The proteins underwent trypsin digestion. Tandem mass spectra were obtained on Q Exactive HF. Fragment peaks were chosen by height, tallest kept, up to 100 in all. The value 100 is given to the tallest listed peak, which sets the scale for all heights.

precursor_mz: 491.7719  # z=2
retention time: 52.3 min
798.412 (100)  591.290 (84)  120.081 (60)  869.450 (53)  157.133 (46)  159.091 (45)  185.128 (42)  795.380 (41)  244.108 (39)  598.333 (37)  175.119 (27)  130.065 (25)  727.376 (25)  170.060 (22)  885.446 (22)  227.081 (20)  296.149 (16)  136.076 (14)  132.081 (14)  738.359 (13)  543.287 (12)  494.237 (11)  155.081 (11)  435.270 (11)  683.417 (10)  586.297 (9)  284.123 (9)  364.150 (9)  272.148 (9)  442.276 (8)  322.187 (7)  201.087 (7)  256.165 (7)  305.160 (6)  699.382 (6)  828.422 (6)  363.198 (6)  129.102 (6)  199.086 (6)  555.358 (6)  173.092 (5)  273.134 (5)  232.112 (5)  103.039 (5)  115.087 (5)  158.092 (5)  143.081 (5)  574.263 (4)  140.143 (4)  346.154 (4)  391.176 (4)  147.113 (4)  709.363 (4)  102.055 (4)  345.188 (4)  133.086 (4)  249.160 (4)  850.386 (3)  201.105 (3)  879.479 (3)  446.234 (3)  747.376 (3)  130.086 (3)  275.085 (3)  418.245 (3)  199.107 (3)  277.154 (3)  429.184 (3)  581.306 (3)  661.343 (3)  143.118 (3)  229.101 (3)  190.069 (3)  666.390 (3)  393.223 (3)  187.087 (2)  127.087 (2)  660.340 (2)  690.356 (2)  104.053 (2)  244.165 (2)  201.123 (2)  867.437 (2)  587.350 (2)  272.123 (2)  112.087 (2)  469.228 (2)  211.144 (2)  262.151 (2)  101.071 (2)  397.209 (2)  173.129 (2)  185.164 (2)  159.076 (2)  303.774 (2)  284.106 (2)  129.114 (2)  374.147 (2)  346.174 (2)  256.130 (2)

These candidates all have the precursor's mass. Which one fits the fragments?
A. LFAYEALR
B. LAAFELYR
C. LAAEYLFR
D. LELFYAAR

It is C, LAAEYLFR. Matched fragment ions of the b and y series: 2 for A, 6 for B, 9 for C and 2 for D.

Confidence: very strong
Fragment annotation: 175.119 y1 | 322.187 y2 | 435.270 y3 | 598.333 y4 | 727.376 y5 | 798.412 y6 | 869.450 y7 | 185.128 b2 | 256.165 b3 | 158.092 y1-NH3 | 305.160 y2-NH3 | 418.245 y3-NH3 | 581.306 y4-NH3 | 709.363 y5-H2O | 157.133 a2 | 115.087 int. AA-CO | 143.081 int. AA | 173.092 int. AE-CO | 201.087 int. AE | 249.160 int. YL-CO | 272.123 int. AAE | 277.154 int. YL | 364.150 int. AEY | 102.055 imm E | 112.087 imm R-NH3 | 120.081 imm F | 129.114 imm R | 136.076 imm Y
Probably co-isolated: WGFPMTSR, 2+, precursor 491.24. Ions: 244.108 b2 | 262.151 y2 | 363.198 y3 | 391.176 b3 | 494.237 y4 | 591.290 y5 | 738.359 y6 | 795.380 y7